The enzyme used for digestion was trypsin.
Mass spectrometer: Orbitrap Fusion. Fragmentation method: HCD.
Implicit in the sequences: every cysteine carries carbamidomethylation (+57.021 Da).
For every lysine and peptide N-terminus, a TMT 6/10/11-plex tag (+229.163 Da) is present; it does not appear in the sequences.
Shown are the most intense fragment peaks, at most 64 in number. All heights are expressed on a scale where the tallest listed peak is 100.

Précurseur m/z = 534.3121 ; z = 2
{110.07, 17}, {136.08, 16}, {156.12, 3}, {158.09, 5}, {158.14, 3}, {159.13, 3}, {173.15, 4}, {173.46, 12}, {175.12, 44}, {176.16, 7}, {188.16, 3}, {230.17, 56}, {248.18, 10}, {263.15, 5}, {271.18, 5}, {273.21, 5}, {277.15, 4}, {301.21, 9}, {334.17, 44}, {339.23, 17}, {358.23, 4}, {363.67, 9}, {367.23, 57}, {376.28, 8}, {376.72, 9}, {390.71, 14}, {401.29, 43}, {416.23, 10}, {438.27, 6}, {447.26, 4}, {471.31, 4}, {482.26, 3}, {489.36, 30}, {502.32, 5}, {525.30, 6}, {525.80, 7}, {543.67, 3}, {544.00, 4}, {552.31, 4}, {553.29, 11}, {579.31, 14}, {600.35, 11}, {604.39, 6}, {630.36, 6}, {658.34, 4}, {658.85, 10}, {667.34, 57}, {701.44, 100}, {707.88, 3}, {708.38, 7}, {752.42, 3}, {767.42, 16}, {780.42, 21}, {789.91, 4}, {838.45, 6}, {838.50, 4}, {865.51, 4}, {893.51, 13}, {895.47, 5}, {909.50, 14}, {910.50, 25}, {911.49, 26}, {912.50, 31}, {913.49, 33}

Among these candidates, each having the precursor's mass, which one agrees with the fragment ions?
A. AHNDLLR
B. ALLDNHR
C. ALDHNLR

Answer: A
The b and y ions that match come to 13 for A, 5 for B and 7 for C.

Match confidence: 99%
Fragment matches: imm H = 110.07, y1-NH3 = 158.09, y1 = 175.12, tag ion = 230.17, y2-NH3 = 271.18, a1 = 273.21, b1 = 301.21, b4^2 = 334.17, b5^2 = 390.71, y3 = 401.29, b2 = 438.27, b6^2 = 447.26, p-NH3^2 = 525.80, b3 = 552.31, y5 = 630.36, b4 = 667.34, a5 = 752.42, y6 = 767.42, b5 = 780.42, a6 = 865.51, b6 = 893.51